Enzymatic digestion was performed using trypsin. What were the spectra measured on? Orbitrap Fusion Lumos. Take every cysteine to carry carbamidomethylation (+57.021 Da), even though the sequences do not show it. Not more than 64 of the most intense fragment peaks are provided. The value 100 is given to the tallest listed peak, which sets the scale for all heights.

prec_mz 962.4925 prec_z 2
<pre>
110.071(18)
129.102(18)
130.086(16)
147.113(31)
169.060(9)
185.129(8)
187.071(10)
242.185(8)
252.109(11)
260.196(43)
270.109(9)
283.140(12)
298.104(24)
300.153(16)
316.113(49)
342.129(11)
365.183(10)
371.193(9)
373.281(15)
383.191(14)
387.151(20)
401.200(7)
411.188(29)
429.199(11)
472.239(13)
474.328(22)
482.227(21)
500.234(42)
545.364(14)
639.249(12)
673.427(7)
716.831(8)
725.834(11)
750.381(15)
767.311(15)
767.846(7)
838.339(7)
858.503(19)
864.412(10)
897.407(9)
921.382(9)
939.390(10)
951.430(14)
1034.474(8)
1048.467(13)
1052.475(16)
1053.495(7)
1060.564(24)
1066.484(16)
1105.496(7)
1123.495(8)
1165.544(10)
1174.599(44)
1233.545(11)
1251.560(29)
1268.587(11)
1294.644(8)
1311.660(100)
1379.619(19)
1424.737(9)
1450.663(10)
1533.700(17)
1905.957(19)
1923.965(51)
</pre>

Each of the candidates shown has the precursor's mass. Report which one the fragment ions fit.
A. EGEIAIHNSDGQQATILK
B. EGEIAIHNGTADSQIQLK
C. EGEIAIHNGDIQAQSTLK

Result: A, EGEIAIHNSDGQQATILK. b and y ions that find a matching peak: 23 for A, 12 for B and 12 for C.

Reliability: secure, 99%
Fragment ions: y1 (147.11), y2 (260.20), y3 (373.28), y4 (474.33), y5 (545.36), y6 (673.43), y8 (858.50), y10 (1060.56), y11 (1174.60), y12 (1311.66), y13 (1424.74), b2 (187.07), b3 (316.11), b4 (429.20), b5 (500.23), b7 (750.38), b8 (864.41), b10 (1066.48), b11 (1123.50), b12 (1251.56), b13 (1379.62), b14 (1450.66), b14^2 (725.83), y1-H2O (129.10), y1-NH3 (130.09), y2-H2O (242.19), y12-NH3 (1294.64), b2-H2O (169.06), b3-H2O (298.10), b4-H2O (411.19), b5-H2O (482.23), b10-H2O (1048.47), b11-H2O (1105.50), b12-H2O (1233.55), b14-H2O^2 (716.83), b15-H2O (1533.70), b15-NH3^2 (767.85), a4 (401.20), a5 (472.24), precursor (1923.97), internal-IA (185.13), internal-HN (252.11), internal-GEI (300.15), internal-GEIA (371.19), immonium H (110.07)